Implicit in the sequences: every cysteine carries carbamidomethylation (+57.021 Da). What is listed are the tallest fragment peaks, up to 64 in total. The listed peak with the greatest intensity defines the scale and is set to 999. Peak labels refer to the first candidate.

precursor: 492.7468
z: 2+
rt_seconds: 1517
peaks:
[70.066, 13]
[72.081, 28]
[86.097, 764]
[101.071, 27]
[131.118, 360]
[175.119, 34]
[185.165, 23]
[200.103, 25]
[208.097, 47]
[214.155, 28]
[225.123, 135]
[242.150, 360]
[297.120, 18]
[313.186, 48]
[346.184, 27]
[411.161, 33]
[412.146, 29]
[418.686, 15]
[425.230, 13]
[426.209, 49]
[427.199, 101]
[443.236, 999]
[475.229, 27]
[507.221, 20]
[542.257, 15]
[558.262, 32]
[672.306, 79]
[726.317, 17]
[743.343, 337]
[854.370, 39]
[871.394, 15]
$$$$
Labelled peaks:
  175.119 y1
  346.184 y3
  443.236 y4
  558.262 y5
  672.306 y6
  743.343 y7
  871.394 y8
  242.150 b2
  313.186 b3
  542.257 b5
  426.209 y4-NH3
  726.317 y7-NH3
  854.370 y8-NH3
  427.199 y8-H2O²⁺
  225.123 b2-NH3
  214.155 a2
  200.103 internal-QA
  70.066 imm P
  86.097 imm L/I
  101.071 imm Q
First choice: LQANDPGNR, probability 0.99
Mass error: +0.6 ppm
Intensity explained: 84%
Bonds covered: 7 of 8
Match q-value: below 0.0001
Protein match: Putrescine/agmatine-binding protein (PA2592, Q9I0P5)
Location: 118-126
Species: Pseudomonas aeruginosa
Order not shown by the fragments: G7-N8

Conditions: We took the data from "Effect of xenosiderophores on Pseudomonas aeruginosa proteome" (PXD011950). organism=Pseudomonas aeruginosa PAO1. Sample conditions: strain: PAO1; material: cell lysate; medium: iron-starvation medium. Proteolysis: trypsin. Acquisition was done on Q Exactive.